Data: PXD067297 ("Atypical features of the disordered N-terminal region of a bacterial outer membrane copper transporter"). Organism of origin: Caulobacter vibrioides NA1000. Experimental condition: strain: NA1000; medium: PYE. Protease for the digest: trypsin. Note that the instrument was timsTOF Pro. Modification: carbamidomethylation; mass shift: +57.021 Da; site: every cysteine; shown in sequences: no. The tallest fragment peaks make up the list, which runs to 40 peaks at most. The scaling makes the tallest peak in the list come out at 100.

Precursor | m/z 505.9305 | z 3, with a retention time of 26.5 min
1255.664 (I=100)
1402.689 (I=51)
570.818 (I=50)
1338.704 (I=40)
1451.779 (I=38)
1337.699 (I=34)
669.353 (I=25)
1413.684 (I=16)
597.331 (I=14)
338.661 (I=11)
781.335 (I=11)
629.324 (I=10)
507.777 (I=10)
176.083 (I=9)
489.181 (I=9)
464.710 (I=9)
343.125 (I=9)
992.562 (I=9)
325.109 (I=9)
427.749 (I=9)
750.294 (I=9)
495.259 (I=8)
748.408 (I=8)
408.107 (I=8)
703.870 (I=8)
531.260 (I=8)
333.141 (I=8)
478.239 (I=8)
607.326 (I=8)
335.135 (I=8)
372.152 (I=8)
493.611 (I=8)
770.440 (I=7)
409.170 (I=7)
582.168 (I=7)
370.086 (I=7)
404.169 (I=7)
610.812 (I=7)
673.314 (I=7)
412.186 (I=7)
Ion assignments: 570.818: y10^2 | 1255.664: y11 +D | 1402.689: y12 +M(ox) | 992.562: y9-NH3 | 489.181: b4-H2O
Plausible peptides: {"LM(ox)DMGVTINRPPR": "fairly confident, 90%"}
Molecular formula: C63H110N20O19S2; Monoisotopic mass: 1514.7698 Da; Precursor mass error: -0.1 ppm; From protein: Lactoylglutathione lyase (CCNA_01375, A0A0H3C7Y0); Location: 95-107; Taxon: Caulobacter vibrioides; Observed mass: 1514.770 Da; Order not fixed by the main ion series: M4-R13